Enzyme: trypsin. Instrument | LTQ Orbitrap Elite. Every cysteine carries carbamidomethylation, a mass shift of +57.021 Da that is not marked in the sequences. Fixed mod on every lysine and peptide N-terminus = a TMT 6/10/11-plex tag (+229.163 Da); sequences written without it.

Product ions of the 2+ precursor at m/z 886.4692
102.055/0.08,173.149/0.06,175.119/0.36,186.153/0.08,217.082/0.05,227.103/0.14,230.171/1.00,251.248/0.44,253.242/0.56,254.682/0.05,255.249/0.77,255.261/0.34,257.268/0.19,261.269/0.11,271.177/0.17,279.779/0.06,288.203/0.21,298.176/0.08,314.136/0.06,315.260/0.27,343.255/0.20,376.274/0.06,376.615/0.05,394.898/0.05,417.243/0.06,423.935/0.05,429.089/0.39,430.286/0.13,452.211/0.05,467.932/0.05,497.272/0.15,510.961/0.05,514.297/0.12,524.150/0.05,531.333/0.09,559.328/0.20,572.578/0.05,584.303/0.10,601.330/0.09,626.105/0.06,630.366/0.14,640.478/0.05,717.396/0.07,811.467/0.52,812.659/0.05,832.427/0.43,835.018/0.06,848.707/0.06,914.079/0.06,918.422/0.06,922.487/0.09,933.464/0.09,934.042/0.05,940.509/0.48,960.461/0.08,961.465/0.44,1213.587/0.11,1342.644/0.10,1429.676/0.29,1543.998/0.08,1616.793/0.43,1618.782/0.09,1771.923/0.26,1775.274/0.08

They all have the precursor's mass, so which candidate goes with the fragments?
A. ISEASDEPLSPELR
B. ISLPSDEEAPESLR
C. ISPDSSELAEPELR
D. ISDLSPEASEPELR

A, that is, ISEASDEPLSPELR. Matched ions (b and y): 16 for A, 7 for B, 8 for C and 8 for D.

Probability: 99%
Labelled peaks: [(175.119, "y1"), (288.203, "y2"), (417.243, "y3"), (514.297, "y4"), (601.330, "y5"), (811.467, "y7"), (940.509, "y8"), (1342.644, "y12"), (1429.676, "y13"), (343.255, "b1"), (430.286, "b2"), (559.328, "b3"), (630.366, "b4"), (717.396, "b5"), (832.427, "b6"), (961.465, "b7"), (271.177, "y2-NH3"), (497.272, "y4-NH3"), (584.303, "y5-NH3"), (922.487, "y8-H2O"), (315.260, "a1"), (531.333, "a3"), (1771.923, "precursor"), (217.082, "int. SE"), (227.103, "int. EP"), (298.176, "int. PLS"), (314.136, "int. SPE"), (102.055, "immonium E"), (230.171, "whole tag")]